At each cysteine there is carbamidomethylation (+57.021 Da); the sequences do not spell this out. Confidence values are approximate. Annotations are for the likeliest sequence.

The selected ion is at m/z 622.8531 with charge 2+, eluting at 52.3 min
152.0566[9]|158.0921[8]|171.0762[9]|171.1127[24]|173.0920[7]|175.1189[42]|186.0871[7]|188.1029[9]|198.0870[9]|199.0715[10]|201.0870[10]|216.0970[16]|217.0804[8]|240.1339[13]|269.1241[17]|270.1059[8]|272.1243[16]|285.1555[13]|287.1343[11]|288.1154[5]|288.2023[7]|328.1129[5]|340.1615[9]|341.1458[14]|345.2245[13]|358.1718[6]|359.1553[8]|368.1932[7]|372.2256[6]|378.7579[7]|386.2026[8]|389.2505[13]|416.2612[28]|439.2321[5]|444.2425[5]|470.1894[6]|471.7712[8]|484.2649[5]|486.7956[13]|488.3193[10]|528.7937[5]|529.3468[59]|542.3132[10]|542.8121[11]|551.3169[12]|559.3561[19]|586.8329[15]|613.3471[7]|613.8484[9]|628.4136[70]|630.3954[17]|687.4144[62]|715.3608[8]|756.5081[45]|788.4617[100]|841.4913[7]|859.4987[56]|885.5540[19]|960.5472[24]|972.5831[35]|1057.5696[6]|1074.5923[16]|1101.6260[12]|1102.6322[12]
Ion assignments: y8 (788.4617) | y7 (687.4144) | y9 (859.4987) | y1 (175.1189) | y10 (960.5472) | b2 (171.1127) | y5 (559.3561) | y6 (630.3954) | internal ANT-H2O (269.1241) | internal NT (216.0970) | y11 (1074.5923) | b3 (285.1555) | y3 (389.2505) | internal ANT (287.1343) | y4 (488.3193) | prec-H2O++ (613.8484) | internal NT-CO (188.1029) | internal NT-H2O (198.0870) | y10-H2O++ (471.7712) | y1-NH3 (158.0921) | b4 (386.2026) | y9-H2O (841.4913) | b4-H2O (368.1932) | internal TA (173.0920) | y2 (288.2023) | internal AN (186.0871) | y11-NH3 (1057.5696) | y3-NH3 (372.2256) | internal ANTA (358.1718) | b5-H2O (439.2321) | y11-H2O++ (528.7937)
Interpretation: VANTATGAAVTLR (99%)
Formula: C52H93N17O18
Error: +2.6 ppm
Taxon: Ruegeria pomeroyi
Measured neutral mass: 1243.692 Da
Order taken from the database: V1-A2
Probably mixed in: AAESEKVIAGIR (2+, m/z 622.35): b3 (272.1243) | y3 (345.2245) | b4 (359.1553) | y4 (416.2612) | y5 (529.3468) | y6 (628.4136) | b7 (715.3608) | y7 (756.5081) | y8 (885.5540) | y9 (972.5831) | y10 (1101.6260)

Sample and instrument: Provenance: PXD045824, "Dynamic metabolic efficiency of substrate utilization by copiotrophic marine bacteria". Organisms in this study: Alteromonas macleodii and Ruegeria pomeroyi DSS-3. The sample: strain: DSS-3; material: cells; medium: glucose + acetate. The protease used was trypsin. The mass spectrometer used for acquisition was Orbitrap Fusion.